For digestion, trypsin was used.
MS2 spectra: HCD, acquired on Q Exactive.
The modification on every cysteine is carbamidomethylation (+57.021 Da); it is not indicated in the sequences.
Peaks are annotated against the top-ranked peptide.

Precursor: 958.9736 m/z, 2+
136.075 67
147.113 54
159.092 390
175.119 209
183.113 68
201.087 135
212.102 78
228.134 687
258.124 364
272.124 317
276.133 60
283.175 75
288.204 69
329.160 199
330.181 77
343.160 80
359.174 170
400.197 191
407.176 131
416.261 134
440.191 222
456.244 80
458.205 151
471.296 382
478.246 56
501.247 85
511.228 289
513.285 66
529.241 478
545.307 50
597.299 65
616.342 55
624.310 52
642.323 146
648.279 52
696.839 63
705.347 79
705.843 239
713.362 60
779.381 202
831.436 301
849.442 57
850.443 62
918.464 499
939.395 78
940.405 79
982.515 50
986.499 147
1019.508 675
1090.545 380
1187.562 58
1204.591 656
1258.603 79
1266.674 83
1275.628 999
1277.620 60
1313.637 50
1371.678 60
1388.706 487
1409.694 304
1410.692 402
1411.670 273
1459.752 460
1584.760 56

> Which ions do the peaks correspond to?
- y1 +R, 175.119
- y2 +I, 288.204
- y3 +Q, 416.261
- y4 +E, 545.307
- y5 +A, 616.342
- y8 +GGT, 831.436
- y9 +S, 918.464
- y10 +T, 1019.508
- y11 +A, 1090.545
- y12 +N, 1204.591
- y13 +A, 1275.628
- y14 +I, 1388.706
- y15 +A, 1459.752
- b2 +EA, 201.087
- b3 +A, 272.124
- b4 +W, 458.205
- b5 +A, 529.241
- b6 +I, 642.323
- b7 +A, 713.362
- y12-NH3, 1187.562
- y13-NH3, 1258.603
- y14-NH3, 1371.678
- b4-H2O, 440.191
- b5-H2O, 511.228
- b6-H2O, 624.310
- a5, 501.247
- AW internal, 258.124
- AAW internal, 329.160
- AAWA internal, 400.197
- immonium W, 159.092

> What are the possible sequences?
EAAWAIANATSGGTAEQIR (prob. 0.99)

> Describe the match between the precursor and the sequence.
The error is -3.2 ppm, given a calculated m/z of 958.9767.

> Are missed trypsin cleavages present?
There are none.

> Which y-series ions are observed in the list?
y1, y2, y3, y4, y5, y8, y9, y10, y11, y12, y13, y14 and y15.